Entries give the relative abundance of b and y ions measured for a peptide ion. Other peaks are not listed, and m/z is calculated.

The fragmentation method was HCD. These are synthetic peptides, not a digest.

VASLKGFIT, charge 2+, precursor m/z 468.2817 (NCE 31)
[
(120.066 999) = y1
(171.113 749) = b2
(233.150 70) = y2
(258.145 170) = b3
(371.229 60) = b4
(499.324 70) = b5
(556.345 140) = b6
(565.334 330) = y5
(678.419 110) = y6
(703.414 669) = b7
(765.451 619) = y7
(816.498 160) = b8
(836.488 380) = y8
]

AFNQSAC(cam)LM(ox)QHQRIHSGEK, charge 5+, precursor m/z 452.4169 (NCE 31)
[
(147.113 586) = y1
(219.113 482) = b2
(276.155 34) = y2
(333.156 207) = b3
(364.528 34) = y9 3+
(413.730 103) = y7 2+
(420.209 528) = y4
(456.226 276) = y11 3+
(461.214 287) = b4
(477.759 344) = y8 2+
(493.921 528) = y12 3+
(530.242 276) = b13 3+
(546.289 689) = y9 2+
(547.265 999) = y13 3+
(548.246 413) = b5
(557.268 207) = y5
(570.944 195) = y14 3+
(599.954 92) = y15 3+
(610.318 562) = y10 2+
(619.283 34) = b6
(670.352 46) = y6
(683.836 735) = y11 2+
(740.378 562) = y12 2+
(820.393 253) = y13 2+
(826.453 80) = y7
(954.512 103) = y8
(1091.570 46) = y9
]

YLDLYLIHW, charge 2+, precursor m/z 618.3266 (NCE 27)
[
(205.097 30) = y1
(277.155 330) = b2
(342.156 450) = y2
(392.182 410) = b3
(455.240 110) = y3
(505.266 110) = b4
(568.324 150) = y4
(668.329 30) = b5
(731.388 320) = y5
(781.413 20) = b6
(844.472 170) = y6
(959.499 999) = y7
(1031.556 20) = b8
(1072.583 150) = y8
]

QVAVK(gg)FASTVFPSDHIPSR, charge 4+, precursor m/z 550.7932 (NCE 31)
[
(175.119 90) = y1
(228.134 110) = b2
(271.140 90) = y7 3+
(299.171 70) = b3
(305.177 50) = y5 2+
(359.204 559) = y3
(398.240 60) = b4
(406.206 70) = y7 2+
(454.733 999) = y8 2+
(472.288 110) = y4
(528.267 759) = y9 2+
(577.801 100) = y10 2+
(601.644 40) = y15 3+
(609.347 230) = y5
(628.325 100) = y11 2+
(640.378 30) = b5
(658.346 30) = y17 3+
(671.841 240) = y12 2+
(707.360 110) = y13 2+
(724.374 70) = y6
(780.894 60) = y14 2+
(811.406 170) = y7
(908.458 779) = y8
(1055.527 220) = y9
]

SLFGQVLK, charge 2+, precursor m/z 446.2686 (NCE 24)
[
(147.113 30) = y1
(201.123 320) = b2
(260.197 30) = y2
(346.211 110) = y6 2+
(348.192 20) = b3
(359.265 20) = y3
(402.753 20) = y7 2+
(487.324 20) = y4
(544.345 230) = y5
(691.414 999) = y6
]

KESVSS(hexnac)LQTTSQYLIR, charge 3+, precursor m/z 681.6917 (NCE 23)
[
(175.119 320) = y1
(288.203 320) = y2
(390.224 70) = y6 2+
(401.287 190) = y3
(440.748 130) = y7 2+
(444.245 40) = b4
(491.272 140) = y8 2+
(531.277 50) = b5
(555.301 70) = y9 2+
(564.350 370) = y4
(582.293 140) = b9 2+
(692.409 410) = y5
(779.441 999) = y6
(821.389 60) = b6
(821.894 50) = b13 2+
(880.489 649) = y7
(934.473 170) = b7
(981.536 909) = y8
(1062.531 160) = b8
(1109.595 270) = y9
]

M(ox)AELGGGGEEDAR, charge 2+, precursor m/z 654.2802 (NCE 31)
[
(175.119 70) = y1
(219.080 569) = b2
(246.156 270) = y2
(348.122 569) = b3
(361.183 40) = y3
(461.206 50) = b4
(490.226 60) = y4
(518.228 20) = b5
(619.268 30) = y5
(676.290 70) = y6
(733.311 140) = y7
(790.333 260) = y8
(847.354 999) = y9
(960.438 569) = y10
(1089.481 270) = y11
(1160.518 70) = y12
]

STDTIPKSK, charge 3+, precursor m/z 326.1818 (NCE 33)
[
(147.113 160) = y1
(189.087 350) = b2
(230.150 120) = y4 2+
(234.145 460) = y2
(304.114 30) = b3
(362.240 180) = y3
(405.162 30) = b4
(459.293 999) = y4
(572.377 70) = y5
(673.424 40) = y6
(788.451 10) = y7
]